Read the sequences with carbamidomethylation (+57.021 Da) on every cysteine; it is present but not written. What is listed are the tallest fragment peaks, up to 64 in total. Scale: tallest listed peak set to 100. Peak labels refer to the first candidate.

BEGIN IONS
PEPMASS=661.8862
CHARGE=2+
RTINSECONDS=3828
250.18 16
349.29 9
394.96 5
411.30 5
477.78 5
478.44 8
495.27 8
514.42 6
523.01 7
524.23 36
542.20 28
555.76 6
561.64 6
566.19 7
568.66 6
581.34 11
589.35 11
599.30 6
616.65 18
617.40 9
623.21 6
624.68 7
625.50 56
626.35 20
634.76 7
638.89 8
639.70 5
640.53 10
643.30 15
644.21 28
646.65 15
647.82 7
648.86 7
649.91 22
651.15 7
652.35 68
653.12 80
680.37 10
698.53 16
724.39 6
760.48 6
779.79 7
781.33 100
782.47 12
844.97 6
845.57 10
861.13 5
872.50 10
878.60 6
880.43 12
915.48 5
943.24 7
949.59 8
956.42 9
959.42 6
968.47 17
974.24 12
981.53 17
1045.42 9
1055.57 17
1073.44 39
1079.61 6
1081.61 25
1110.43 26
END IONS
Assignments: 250.18 = y2, 349.29 = y3, 625.50 = y5, 724.39 = y6, 781.33 = y7, 880.43 = y8, 981.53 = y9, 1110.43 = y10, 555.76 = y10^2+, 542.20 = b5, 599.30 = b6, 698.53 = b7, 845.57 = b8, 974.24 = b9, 1073.44 = b10, 524.23 = b5-H2O, 581.34 = b6-H2O, 680.37 = b7-H2O, 956.42 = b9-H2O, 1055.57 = b10-H2O, 653.12 = parent-H2O^2+, 626.35 = y5 iso1, 782.47 = y7 iso1
Top candidate: VLETVGVFEVPK(+6) (confident)
Monoisotopic mass: 1321.7589 Da
Share of listed intensity explained: 56%
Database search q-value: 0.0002
Organism: Mus musculus
Measured neutral mass: 1321.758 Da

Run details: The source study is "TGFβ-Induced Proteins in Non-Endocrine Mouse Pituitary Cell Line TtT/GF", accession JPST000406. Species: Mus musculus. Sample details: strain: TtT/GF; material: cultured cells; silac mix: vehicle (light) and SB431542 TGFβ receptor I inhibitor (heavy); fraction: fraction 3. Digestion: trypsin. Mass spectrometer: LTQ Orbitrap. Fragment tolerance: 0.5 m/z.